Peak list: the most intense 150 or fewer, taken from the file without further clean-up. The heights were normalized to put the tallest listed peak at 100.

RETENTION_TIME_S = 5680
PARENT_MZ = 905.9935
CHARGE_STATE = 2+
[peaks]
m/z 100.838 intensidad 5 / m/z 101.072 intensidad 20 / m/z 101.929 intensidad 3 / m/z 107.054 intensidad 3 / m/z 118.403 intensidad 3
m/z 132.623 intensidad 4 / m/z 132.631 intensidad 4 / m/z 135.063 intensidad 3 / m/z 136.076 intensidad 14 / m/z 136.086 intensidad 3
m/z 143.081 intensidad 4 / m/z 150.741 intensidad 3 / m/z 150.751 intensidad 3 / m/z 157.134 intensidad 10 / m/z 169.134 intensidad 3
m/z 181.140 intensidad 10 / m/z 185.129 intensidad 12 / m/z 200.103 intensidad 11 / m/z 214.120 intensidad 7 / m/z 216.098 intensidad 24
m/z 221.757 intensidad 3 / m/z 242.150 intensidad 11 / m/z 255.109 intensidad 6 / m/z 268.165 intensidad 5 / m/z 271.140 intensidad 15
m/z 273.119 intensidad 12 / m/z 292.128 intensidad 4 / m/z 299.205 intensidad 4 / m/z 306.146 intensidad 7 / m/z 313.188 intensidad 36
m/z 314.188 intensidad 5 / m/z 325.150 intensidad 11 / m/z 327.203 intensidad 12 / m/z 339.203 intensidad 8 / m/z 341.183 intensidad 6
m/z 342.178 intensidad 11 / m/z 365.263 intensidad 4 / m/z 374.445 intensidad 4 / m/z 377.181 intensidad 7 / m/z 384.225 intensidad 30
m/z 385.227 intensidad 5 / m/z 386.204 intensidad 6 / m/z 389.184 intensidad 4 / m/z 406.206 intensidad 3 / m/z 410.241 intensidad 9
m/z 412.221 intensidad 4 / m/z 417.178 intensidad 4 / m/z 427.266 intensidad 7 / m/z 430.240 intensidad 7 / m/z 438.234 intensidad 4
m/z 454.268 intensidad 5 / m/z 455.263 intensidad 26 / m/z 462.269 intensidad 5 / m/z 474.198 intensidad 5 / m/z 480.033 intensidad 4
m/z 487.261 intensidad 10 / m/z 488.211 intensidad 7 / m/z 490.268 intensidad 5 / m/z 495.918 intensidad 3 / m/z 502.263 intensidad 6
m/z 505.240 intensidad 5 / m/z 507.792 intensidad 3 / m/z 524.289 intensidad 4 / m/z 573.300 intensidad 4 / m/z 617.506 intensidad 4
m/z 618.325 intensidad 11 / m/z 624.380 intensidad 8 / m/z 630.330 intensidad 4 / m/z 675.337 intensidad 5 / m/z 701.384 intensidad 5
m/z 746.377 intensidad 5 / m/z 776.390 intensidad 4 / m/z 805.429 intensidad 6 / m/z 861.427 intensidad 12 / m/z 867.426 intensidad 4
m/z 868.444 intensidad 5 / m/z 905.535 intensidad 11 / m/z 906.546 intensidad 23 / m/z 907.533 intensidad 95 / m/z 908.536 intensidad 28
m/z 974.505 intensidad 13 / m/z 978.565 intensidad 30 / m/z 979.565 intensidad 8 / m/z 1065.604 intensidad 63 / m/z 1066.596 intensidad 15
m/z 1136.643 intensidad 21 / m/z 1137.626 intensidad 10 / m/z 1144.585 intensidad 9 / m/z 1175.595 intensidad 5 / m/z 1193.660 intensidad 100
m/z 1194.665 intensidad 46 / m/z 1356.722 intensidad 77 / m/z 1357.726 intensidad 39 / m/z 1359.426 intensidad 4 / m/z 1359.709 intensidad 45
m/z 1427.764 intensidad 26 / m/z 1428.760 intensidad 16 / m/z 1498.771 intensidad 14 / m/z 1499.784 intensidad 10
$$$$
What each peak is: y1 181.140; y3 365.263; y6 624.380; y9^2 454.268; y10 978.565; y11 1065.604; y12 1136.643; y13 1193.660; y14 1356.722; y15 1427.764; b2 185.129; b3 313.188; b4 384.225; b5 455.263; b6 618.325; b7 675.337; b8 746.377; y17-NH3^2 805.429; b5-NH3 438.234; a2 157.134; a5 427.266; AA internal 143.081; QA internal 200.103; GAS internal 216.098; LQ internal 242.150; QAA internal 271.140; AYG internal 292.128; AAY internal 306.146; immonium Q 101.072; immonium Y 136.076; b3 isotope 314.188; b4 isotope 385.227; y10 isotope 979.565; y13 isotope 1194.665; y14 isotope 1357.726; y15 isotope 1428.760
Call: ALQAAYGASAPSVTSAALR[+6.0201]
Confidence: almost certain, 99%
Close rivals: n/a
Modified residues: a heavy SILAC label on R19
Error: +2.4 ppm
Matched intensity: 57%
Cleavages seen: 12 of 18
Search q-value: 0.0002
From protein: Aflatoxin B1 aldehyde reductase member 2 (AKR7A2, O43488)
Location: 279-297
Organism: Homo sapiens
Precursor neutral mass: 1809.972 Da

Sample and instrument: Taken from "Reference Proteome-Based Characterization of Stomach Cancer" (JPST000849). Species sampled: Homo sapiens. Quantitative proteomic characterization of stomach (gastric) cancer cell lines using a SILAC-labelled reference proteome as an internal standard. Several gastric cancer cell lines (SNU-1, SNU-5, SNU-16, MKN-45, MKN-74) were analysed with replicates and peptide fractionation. The sample: strain: MKN-74; material: cells; health: stomach cancer; fraction: fraction 7. The protein sample was treated with trypsin for digestion. Fragmentation by HCD; spectra measured on Q Exactive.